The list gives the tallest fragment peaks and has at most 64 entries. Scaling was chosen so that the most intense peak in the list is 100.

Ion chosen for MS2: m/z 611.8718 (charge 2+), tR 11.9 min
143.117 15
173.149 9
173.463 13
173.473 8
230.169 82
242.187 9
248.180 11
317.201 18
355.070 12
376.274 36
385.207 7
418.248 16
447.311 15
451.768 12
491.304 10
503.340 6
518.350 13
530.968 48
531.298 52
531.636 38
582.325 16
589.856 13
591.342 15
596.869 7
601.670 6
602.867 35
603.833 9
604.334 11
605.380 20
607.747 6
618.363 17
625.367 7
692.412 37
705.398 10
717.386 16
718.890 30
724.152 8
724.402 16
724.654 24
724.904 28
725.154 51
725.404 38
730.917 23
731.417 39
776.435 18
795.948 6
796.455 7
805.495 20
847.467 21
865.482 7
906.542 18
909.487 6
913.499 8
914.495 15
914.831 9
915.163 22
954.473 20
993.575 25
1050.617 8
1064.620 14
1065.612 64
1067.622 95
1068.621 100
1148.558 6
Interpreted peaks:
y1 +K[TMT6plex]: 376.27
y2 +A: 447.31
y3 +A: 518.35
y4 +S: 605.38
y5 +S: 692.41
y6 +L: 805.50
y7 +T: 906.54
b1 +[TMT6plex]-S: 317.20
b2 +T: 418.25
b4 +LS: 618.36
b5 +S: 705.40
b6 +A: 776.44
b7 +A: 847.47
a3: 503.34
precursor-18^2: 602.87
cleaved tag: 230.17
Candidate peptides: {"[TMT6plex]-STLSSAAK[TMT6plex]": "99%"}
Modifications: a TMT 6/10/11-plex tag on the N-terminus and a TMT 6/10/11-plex tag on K8
Theoretical neutral mass: 1221.7334 Da
Mass error: -3.6 ppm
Bond coverage: 7 of 7
Observed mass: 1221.729 Da
Order not fixed by the main ion series: none

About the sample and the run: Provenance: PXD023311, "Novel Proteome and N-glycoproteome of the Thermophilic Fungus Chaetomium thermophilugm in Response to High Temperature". Sample species: Thermochaetoides thermophila. The sample: strain: CGMCC 3.17990; material: mycelium; medium: CCM medium; time: 3 days growth; temperature: 30, 50 and 55 °C mixed in one TMT set; fraction: 14. The digestion used trypsin. Precursors were fragmented using HCD; instrument: Q Exactive Plus.